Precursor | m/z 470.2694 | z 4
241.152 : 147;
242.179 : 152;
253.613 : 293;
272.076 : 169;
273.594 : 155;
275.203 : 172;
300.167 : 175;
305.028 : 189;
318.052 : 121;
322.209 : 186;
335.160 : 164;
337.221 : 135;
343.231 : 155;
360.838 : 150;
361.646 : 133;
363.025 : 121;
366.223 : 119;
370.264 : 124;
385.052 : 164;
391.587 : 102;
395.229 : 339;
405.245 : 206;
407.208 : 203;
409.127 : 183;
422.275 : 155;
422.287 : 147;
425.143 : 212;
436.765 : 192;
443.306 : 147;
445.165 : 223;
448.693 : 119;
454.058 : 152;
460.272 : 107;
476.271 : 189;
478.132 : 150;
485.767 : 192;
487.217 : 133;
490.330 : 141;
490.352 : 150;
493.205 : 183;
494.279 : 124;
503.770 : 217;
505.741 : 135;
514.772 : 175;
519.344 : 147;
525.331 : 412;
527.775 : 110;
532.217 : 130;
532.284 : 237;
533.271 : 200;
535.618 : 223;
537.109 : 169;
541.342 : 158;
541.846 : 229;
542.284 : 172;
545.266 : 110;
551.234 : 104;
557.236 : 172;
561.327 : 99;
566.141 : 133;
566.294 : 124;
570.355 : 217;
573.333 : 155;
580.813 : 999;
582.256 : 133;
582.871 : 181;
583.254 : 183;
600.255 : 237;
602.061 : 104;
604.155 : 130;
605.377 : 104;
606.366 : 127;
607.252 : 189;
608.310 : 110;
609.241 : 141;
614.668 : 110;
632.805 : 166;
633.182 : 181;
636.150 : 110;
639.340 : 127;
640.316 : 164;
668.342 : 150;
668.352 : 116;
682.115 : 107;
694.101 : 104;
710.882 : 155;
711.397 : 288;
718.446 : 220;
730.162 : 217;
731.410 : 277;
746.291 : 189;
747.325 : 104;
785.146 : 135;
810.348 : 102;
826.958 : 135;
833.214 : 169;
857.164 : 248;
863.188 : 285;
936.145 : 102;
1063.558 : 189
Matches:
  TVIKYLPGPLQDMFKK [0.45]
  TVLKYLPGPLQDMFKK [0.45]
Leucine and isoleucine cannot be told apart here.
Neutral mass: 1877.048 Da
Labelled peaks (best match): y2 at 275.203, y3-NH3 at 405.245, y3 at 422.275, b8²⁺ at 436.765, y8²⁺ at 503.770, y9²⁺ at 532.284, y10²⁺ at 580.813, y5 at 668.342, b6 at 718.446, y9 at 1063.558

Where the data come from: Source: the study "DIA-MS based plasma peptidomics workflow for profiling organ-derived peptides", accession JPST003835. Sample source (organism): Mus musculus. These peptides were analyzed without prior protease digestion. MS used: timsTOF HT.